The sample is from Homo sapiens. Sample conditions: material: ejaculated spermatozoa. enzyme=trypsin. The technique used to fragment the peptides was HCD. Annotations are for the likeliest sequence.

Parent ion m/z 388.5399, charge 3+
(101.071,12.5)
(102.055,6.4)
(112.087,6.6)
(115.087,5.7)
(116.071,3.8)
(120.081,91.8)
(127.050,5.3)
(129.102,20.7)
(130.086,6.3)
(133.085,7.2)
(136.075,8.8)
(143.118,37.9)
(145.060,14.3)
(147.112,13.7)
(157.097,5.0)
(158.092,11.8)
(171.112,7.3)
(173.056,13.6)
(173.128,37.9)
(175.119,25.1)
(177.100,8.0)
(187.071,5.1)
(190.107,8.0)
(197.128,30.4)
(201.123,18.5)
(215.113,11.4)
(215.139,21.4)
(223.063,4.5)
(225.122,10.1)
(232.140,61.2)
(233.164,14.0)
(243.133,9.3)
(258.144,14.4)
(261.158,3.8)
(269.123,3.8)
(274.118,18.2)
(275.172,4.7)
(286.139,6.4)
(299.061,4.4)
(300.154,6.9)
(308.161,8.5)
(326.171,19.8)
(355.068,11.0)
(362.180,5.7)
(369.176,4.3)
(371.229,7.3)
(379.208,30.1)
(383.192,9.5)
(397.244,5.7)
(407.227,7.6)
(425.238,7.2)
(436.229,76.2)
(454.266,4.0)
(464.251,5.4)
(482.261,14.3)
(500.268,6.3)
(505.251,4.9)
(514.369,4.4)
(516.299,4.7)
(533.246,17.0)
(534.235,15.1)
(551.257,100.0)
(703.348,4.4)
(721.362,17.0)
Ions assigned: 175.12 y1 | 232.14 y2 | 379.21 y3 | 190.11 y3++ | 436.23 y4 | 551.26 y5 | 721.36 y7 | 243.13 b2 | 500.27 b5 | 158.09 y1-NH3 | 215.11 y2-NH3 | 362.18 y3-NH3 | 534.24 y5-NH3 | 225.12 b2-H2O | 326.17 b3-H2O | 425.24 b4-H2O | 482.26 b5-H2O | 102.06 a1 | 215.14 a2 | 129.10 internal-VG-CO | 143.12 internal-GI-CO | 145.06 internal-N(deam)G-CO | 157.10 internal-VG | 171.11 internal-GI | 173.06 internal-N(deam)G | 173.13 internal-TV-CO | 201.12 internal-TV | 258.14 internal-TVG | 286.14 internal-GIN(deam) | 371.23 internal-LTVG | 112.09 Imm-R-NH3 | 120.08 Imm-F
Match: ELTVGIN(deam)GFGR
Match confidence: 99%
Precursor error: -0.3 ppm; Intensity explained: 74%; Organism: Homo sapiens; Neutral mass: 1162.598 Da